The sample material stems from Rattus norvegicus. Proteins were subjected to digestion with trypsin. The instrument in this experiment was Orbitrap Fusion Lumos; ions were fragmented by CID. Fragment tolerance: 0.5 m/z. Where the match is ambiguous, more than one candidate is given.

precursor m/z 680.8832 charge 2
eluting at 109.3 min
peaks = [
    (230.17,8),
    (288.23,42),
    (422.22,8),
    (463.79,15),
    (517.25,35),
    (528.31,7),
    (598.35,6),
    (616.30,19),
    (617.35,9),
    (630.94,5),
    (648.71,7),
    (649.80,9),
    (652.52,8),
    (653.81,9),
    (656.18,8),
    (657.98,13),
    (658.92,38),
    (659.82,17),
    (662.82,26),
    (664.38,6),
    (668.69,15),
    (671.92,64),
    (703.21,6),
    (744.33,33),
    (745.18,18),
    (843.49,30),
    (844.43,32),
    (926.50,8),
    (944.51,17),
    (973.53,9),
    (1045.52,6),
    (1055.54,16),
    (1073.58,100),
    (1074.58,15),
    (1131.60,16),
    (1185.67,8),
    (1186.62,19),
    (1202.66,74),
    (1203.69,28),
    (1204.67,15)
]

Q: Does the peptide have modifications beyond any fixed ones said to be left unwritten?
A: Yes, it bears a TMT 6/10/11-plex tag on the N-terminus.

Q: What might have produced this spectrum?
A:
1) [TMT6plex]-GTEVQVTELR (near certain)

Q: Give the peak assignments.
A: y2 = 288.23, y5 = 617.35, y7 = 844.43, y8 = 973.53, y9 = 1074.58, b3 = 517.25, b4 = 616.30, b5 = 744.33, b6 = 843.49, b7 = 944.51, b8 = 1073.58, b9 = 1186.62, b4-H2O = 598.35, b7-H2O = 926.50, b8-H2O = 1055.54, a8 = 1045.52, parent-H2O++ = 671.92, b5 isotope = 745.18

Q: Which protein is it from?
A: Keratin, type I cytoskeletal 20 (Krt20, P25030), residues 286 to 295.

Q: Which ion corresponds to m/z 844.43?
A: Ion y7 is the peak at m/z 844.43: the last 7 residues (VQVTELR), charge 1+.